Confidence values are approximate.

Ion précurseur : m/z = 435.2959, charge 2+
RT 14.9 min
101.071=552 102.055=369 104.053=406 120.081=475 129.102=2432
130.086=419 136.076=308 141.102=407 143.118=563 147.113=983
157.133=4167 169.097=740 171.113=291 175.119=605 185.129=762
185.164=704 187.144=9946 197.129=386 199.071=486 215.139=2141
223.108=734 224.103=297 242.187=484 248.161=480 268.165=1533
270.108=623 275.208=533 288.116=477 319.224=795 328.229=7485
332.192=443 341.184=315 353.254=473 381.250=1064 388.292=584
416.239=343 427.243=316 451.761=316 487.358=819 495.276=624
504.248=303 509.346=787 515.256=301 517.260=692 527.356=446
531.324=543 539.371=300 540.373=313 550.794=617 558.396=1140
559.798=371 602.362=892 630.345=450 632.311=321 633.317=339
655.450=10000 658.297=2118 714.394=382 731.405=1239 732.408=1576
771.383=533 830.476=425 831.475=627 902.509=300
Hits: {"TLPAVLKK": "99%"}
Molecular formula: C41H76N10O10
Monoisotopic mass: 868.5746 Da
Precursor mass error: +3.1 ppm
Matched intensity: 60%
Backbone bonds with an ion: 6 of 7
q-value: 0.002
Measured neutral mass: 868.577 Da
Fragment assignments:
655.45: y6
187.14: a2
328.23: y6 2+
129.10: y1-H2O
215.14: b2
268.17: PAV internal
558.40: y5
381.25: LPAV internal
147.11: y1
487.36: y4
509.35: PAVLK internal
169.10: PA internal
388.29: y3
143.12: AV-CO internal
275.21: y2
242.19: LK internal
130.09: y1-NH3
141.10: PA-CO internal
197.13: b2-H2O
171.11: AV internal
Probably co-isolated: AIESAVEAAKNAK (3+), giving b2 185.13, y3 332.19, y5 531.32, y6 602.36, y7 731.41, b8 771.38, y8 830.48

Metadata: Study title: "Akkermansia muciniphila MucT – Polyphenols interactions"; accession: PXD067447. The sample analysed here came from Akkermansia muciniphila ATCC BAA-835. Conditions of this sample: strain: MucT (ATCC BAA-835); material: cells; medium: basal medium; treatment: vehicle control; time: 12 h. Proteins were cut into peptides with trypsin. Fragmentation by HCD; spectra measured on Orbitrap Exploris 480.